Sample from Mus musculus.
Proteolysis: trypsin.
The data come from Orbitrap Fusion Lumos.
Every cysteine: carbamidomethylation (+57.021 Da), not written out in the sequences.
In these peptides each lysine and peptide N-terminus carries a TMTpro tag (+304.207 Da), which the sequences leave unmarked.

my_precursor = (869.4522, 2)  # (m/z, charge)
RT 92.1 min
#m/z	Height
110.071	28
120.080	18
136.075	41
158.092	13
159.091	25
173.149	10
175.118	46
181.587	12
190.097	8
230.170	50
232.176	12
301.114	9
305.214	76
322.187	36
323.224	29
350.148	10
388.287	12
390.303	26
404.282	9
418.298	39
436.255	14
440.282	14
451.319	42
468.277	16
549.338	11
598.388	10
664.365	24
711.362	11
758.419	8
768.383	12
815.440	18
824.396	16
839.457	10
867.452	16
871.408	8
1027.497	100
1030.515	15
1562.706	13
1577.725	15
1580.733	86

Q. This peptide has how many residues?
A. Peptide length = 9 residues.

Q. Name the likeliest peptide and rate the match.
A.
1) IMDCVGCFK, 99%

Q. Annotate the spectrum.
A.
- cleaved tag, 305.21
- y(1), 451.32
- b(1), 418.30
- a(1), 390.30
- b(3), 664.37
- immonium F, 120.08
- y(4), 815.44
- b(4), 824.40
- b(2), 549.34
- y(2), 598.39
- y(3), 758.42

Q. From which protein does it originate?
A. ERO1-like protein alpha (Ero1a, Q8R180), residues 384 to 392.